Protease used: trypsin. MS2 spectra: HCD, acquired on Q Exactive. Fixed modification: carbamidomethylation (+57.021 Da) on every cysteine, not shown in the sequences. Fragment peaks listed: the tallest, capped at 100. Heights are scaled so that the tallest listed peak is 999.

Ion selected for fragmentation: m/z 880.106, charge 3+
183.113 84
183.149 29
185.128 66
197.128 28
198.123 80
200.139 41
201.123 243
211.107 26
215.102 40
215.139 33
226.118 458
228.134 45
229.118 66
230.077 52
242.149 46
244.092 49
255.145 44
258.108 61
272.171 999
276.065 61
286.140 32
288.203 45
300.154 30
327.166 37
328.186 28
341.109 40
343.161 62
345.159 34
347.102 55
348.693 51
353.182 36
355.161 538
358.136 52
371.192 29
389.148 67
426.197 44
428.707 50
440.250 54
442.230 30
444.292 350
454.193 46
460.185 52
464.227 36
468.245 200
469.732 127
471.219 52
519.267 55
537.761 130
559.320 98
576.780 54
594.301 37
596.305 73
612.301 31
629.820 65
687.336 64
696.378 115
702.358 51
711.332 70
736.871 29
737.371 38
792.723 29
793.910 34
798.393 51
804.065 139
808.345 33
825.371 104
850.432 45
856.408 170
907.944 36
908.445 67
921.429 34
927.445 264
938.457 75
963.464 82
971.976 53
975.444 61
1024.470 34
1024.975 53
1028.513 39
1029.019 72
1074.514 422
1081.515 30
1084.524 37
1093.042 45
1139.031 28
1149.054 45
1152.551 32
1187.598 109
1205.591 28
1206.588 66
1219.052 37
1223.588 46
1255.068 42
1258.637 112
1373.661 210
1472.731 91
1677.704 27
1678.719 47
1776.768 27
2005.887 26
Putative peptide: EVPQEIQDNLVDAIFACHDGVLR
Posterior probability: 99%
Modifications: only the fixed ones | Calculated mass: 2637.2857 Da | Explained intensity: 55% | Bond coverage: 17 of 22 | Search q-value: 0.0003 | Measured neutral mass: 2637.296 Da
Fragment ions: a2 (201.12), b2-H2O (211.11), b2 (229.12), int(VDA) (286.14), y2 (288.20), int(DAI) (300.15), int(LVD) (328.19), int(DNL) (343.16), y6++ (348.69), int(QEI-H2O) (353.18), int(PQE) (355.16), int(QDN) (358.14), int(QEI) (371.19), y7++ (428.71), int(DNLV) (442.23), y4 (444.29), y8++ (464.23), int(PQEI) (468.25), int(IQDN) (471.22), y9++ (537.76), y5 (559.32), y10++ (594.30), int(PQEIQ) (596.31), y11++ (629.82), y12++ (687.34), y6 (696.38), int(PQEIQD) (711.33), y13++ (736.87), y13++ isotope (737.37), y21+++ (804.07), y15++ (850.43), y7 (856.41), y16++ (907.94), y16++ isotope (908.45), b8-H2O (921.43), y8 (927.45), y17-NH3++ (963.46), y17++ (971.98), y18++ (1028.51), y18++ isotope (1029.02), y9 (1074.51), y19-NH3++ (1084.52), y19++ (1093.04), y10 (1187.60), y21++ (1205.59), b22-H2O++ (1223.59), y11 (1258.64), y12 (1373.66), y13 (1472.73)